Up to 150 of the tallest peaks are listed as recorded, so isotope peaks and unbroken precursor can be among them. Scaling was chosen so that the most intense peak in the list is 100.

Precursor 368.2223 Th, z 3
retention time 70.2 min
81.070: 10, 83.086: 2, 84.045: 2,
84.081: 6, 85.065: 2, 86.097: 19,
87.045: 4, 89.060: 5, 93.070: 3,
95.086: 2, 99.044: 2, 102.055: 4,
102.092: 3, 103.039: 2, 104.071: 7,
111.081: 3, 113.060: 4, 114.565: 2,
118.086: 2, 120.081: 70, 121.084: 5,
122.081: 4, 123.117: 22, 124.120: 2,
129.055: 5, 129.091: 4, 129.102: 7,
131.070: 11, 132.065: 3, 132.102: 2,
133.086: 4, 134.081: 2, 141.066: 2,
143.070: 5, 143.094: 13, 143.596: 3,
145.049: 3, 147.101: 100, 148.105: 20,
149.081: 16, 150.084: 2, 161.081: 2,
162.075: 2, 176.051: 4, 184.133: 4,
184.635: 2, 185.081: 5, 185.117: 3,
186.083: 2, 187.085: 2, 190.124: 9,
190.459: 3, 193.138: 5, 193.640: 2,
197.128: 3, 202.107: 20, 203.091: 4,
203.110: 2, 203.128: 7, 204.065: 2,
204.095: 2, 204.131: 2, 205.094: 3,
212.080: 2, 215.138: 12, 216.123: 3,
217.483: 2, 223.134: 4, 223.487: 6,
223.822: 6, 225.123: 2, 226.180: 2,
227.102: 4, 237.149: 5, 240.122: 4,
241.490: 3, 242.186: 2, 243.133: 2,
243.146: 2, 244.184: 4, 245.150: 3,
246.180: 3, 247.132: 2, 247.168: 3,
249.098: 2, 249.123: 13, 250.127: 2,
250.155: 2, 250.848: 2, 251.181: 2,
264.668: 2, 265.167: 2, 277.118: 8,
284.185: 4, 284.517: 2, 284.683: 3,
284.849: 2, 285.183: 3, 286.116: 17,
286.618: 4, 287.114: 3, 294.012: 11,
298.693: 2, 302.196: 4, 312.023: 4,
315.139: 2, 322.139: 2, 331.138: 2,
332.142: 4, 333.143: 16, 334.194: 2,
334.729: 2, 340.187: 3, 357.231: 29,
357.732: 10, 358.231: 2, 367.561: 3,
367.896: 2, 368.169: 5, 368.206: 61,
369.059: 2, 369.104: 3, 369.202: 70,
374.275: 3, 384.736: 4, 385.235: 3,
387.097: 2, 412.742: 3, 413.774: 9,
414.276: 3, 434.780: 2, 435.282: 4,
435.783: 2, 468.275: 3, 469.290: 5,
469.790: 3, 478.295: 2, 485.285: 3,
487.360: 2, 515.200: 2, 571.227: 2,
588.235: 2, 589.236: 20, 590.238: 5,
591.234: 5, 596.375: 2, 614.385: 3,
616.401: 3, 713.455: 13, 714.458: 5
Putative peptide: FELPEIKKV
Match probability: 99%
Mods: none; Molecular formula: C53H87N11O14; Error: +1.5 ppm; Cleavages seen: 8 of 8; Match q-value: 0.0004; Order taken from the database: none
Matched peaks:
m/z 120.081: imm F
m/z 357.231: y6++
m/z 86.097: imm L/I
m/z 713.455: y6+
m/z 249.123: a2+
m/z 357.732: y6++ isotope
m/z 413.774: y7++
m/z 277.118: b2+
m/z 84.081: imm K-NH3
m/z 714.458: y6+ isotope
m/z 469.290: y8-H2O++
m/z 121.084: imm F isotope
m/z 244.184: y4++
m/z 102.055: imm E
m/z 374.275: y3+
m/z 246.180: y2+
m/z 414.276: y7++ isotope
m/z 340.187: internal-ELP
m/z 616.401: y5+
m/z 469.790: y8-H2O++ isotope
m/z 487.360: y4+
m/z 596.375: internal-PEIKK
m/z 84.045: imm E-H2O
m/z 118.086: y1+
m/z 478.295: y8++
m/z 358.231: y6++ 2nd isotope
m/z 250.127: a2+ isotope

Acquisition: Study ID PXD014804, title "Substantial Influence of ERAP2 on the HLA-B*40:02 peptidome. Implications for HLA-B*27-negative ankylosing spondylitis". Sample from Homo sapiens. HLA class I peptides immunopurified from 1x10^9 cells with W6/32 antibody, eluted with 1% TFA, 5 kDa filtered; Reprosil C18-Aqua capillary column, 180 min 7-40% acetonitrile gradient, Q Exactive Plus data-dependent MS/MS. Conditions of this sample: strain: HMy2.C1R transfected with HLA-B*40:02; material: B lymphoblastoid cells; extract: HLA class I-bound peptides (W6/32 immunoaffinity, acid elution). No protease step here; the peptides were measured undigested. Peptides were fragmented with HCD.